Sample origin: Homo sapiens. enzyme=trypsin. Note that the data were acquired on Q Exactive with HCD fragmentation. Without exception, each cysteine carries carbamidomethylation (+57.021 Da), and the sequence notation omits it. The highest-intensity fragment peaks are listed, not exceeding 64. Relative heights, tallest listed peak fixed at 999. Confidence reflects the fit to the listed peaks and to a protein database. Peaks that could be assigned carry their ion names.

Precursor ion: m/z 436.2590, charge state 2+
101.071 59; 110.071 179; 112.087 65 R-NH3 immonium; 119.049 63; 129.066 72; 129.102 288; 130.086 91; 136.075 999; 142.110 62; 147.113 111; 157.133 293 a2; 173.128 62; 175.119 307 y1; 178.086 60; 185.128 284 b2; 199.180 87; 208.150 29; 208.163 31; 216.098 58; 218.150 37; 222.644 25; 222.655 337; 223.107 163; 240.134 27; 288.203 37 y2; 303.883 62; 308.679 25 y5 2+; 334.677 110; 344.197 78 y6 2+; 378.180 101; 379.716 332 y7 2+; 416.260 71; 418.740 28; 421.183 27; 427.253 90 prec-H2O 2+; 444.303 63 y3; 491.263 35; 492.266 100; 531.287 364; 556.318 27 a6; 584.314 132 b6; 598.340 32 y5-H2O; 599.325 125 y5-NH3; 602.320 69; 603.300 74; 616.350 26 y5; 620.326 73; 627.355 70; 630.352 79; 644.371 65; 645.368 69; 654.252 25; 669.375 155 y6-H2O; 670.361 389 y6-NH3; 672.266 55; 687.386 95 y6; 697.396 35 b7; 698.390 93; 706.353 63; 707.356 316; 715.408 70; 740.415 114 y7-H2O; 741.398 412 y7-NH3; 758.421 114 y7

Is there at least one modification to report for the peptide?
No, none to report.

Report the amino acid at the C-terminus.
Residue: arginine (R).

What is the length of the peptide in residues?
Number of residues: 8.

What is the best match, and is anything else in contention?
IAAGDRLR
Match confidence: secure
Could also be: none found

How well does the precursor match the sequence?
Calculated m/z: 436.2591; error: -0.1 ppm.

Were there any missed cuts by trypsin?
The number of missed sites is 1: after R6.

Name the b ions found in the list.
b2, b6 and b7.